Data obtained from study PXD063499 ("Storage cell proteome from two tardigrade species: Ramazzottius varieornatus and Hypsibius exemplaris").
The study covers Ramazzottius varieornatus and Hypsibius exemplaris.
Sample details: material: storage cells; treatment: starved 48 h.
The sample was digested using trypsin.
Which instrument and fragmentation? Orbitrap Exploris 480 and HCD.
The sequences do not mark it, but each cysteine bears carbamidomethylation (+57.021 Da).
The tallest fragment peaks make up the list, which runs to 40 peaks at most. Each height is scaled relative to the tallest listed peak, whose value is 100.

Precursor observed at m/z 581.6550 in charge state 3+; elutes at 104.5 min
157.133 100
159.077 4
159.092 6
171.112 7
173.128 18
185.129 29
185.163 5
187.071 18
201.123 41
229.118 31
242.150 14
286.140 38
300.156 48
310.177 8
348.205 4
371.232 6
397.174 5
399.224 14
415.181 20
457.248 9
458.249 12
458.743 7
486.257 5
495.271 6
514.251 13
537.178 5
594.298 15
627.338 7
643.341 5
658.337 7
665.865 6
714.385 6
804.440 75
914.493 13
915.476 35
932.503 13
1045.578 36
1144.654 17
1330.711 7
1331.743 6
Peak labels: 157.133 = a2, 804.440 = y6, 300.156 = b3, 201.123 = internal-LD-28, 286.140 = internal-DLG, 1045.578 = y8, 915.476 = y7-17, 229.118 = internal-LD, 185.129 = b2, 415.181 = internal-DLGE, 187.071 = internal-GE, 1144.654 = y9, 594.298 = y4, 242.150 = internal-IQ, 399.224 = internal-LDLG, 932.503 = y7, 458.249 = y7-17(2+), 457.248 = y3, 310.177 = y2, 1330.711 = y11, 171.112 = internal-LG, 658.337 = internal-PLHFY, 495.271 = internal-PLHF, 665.865 = y11(2+), 159.077 = internal-GE-28, 348.205 = internal-PLH
Match: ALDLGEVIQPLHFYK
Estimated confidence: 99%
Alternative assignments: none
Modified residues: none
Calculated mass: 1741.9403 Da
Precursor error: +1.6 ppm
Bonds covered: 10 of 14
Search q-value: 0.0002
Order taken from the database: A1-L2, G5-E6, P10-L11, Y14-K15